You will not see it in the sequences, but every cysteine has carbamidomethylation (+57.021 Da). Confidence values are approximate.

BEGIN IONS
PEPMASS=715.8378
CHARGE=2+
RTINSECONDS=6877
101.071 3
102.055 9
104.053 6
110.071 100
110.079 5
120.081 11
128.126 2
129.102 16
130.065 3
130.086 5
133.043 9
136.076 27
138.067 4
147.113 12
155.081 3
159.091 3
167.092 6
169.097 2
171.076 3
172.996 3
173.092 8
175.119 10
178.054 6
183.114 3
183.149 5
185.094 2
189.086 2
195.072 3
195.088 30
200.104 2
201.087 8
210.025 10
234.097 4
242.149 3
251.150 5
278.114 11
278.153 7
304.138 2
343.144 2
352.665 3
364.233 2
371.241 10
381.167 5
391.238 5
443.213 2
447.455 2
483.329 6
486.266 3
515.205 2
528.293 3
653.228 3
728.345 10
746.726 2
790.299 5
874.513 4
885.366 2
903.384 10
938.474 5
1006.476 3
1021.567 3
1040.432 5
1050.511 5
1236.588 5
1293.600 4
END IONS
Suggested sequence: HGWMYDLHLMK - 99%
Mods: none | Theoretical neutral mass: 1429.6635 Da | Intensity explained: 58% | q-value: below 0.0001 | Protein: Pentacotripeptide-repeat region of PRORP domain-containing protein (LtaPh_2904451, A0A640KL19) | Location: 397-407 | Protein's organism: Leishmania tarentolae | Observed mass: 1429.661 Da
What each peak is:
147.113  y1
278.153  y2
391.238  y3
528.293  y4
1050.511  y8
1236.588  y9
1293.600  y10
195.088  b2
381.167  b3
790.299  b6
903.384  b7
1040.432  b8
129.102  y1-H2O
130.086  y1-NH3
885.366  b7-H2O
167.092  a2
251.150  int. LH
364.233  int. LHL
104.053  M immonium
110.071  H immonium
136.076  Y immonium
159.091  W immonium

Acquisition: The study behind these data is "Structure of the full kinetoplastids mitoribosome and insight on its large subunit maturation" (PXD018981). Organisms in this study: Leishmania tarentolae and Trypanosoma cruzi cruzi. The protease here was trypsin. MS2 spectra: HCD, acquired on Q Exactive.